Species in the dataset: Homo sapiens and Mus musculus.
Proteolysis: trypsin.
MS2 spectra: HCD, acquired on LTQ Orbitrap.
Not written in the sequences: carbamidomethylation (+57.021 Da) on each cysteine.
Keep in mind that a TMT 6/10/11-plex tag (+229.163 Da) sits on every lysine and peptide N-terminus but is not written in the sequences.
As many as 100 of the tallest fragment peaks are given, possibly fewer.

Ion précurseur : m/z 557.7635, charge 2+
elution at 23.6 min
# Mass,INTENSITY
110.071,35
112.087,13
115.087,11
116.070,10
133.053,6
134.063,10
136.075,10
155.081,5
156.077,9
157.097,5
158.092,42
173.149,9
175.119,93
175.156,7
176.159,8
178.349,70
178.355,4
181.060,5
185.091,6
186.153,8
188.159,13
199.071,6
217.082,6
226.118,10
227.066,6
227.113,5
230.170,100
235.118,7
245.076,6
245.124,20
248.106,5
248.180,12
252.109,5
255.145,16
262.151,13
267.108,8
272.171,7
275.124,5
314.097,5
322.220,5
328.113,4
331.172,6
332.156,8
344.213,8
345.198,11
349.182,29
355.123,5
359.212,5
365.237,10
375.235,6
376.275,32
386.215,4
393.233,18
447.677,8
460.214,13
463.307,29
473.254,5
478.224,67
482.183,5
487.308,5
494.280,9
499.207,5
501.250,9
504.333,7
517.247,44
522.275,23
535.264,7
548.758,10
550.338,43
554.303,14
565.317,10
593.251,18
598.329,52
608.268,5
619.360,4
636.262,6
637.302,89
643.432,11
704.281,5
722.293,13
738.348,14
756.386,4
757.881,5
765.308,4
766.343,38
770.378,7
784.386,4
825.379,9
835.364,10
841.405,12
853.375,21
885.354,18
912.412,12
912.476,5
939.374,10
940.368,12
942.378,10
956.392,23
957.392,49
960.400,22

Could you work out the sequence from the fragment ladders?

Precursor: m/z 557.7635; charge: 2+; neutral mass: 1113.512 Da.

y series, C-terminal end first, starting from the mass of water plus a proton (19.018):
y1 175.119: +156.101 = R
y2 262.151: +87.032 = S
y3 349.182: +87.031 = S
y4 478.224: +129.042 = E
y5 593.251: +115.027 = D
y6 722.293: +129.042 = E
Subtracting the last y ion from MH+: 392.23 = Y with the terminal +229.16

b ions in order from the N-terminus, measured from a proton (1.007):
b1 393.233: +392.226 = Y with the terminal +229.16
b2 522.275: +129.042 = E
b3 637.302: +115.027 = D
b4 766.343: +129.041 = E
b5 853.375: +87.032 = S
MH+ - H2O - last b ion: 243.13 = a gap, perhaps R + S

Match: YEDESSR, calculated mass 1113.514 Da.

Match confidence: very strong, 99%
Ions assigned:
| m/z | ion |
|---|---|
| 112.087 | R-NH3 immonium |
| 136.075 | Y immonium |
| 158.092 | y1-NH3+ |
| 175.119 | y1+ |
| 230.170 | cleaved tag |
| 245.124 | y2-NH3+ |
| 262.151 | y2+ |
| 331.172 | y3-H2O+ |
| 332.156 | y3-NH3+ |
| 349.182 | y3+ |
| 365.237 | a1+ |
| 393.233 | b1+ |
| 460.214 | y4-H2O+ |
| 478.224 | y4+ |
| 494.280 | a2+ |
| 522.275 | b2+ |
| 548.758 | precursor-H2O++ |
| 593.251 | y5+ |
| 637.302 | b3+ |
| 704.281 | y6-H2O+ |
| 722.293 | y6+ |
| 738.348 | a4+ |
| 766.343 | b4+ |
| 825.379 | a5+ |
| 835.364 | b5-H2O+ |
| 853.375 | b5+ |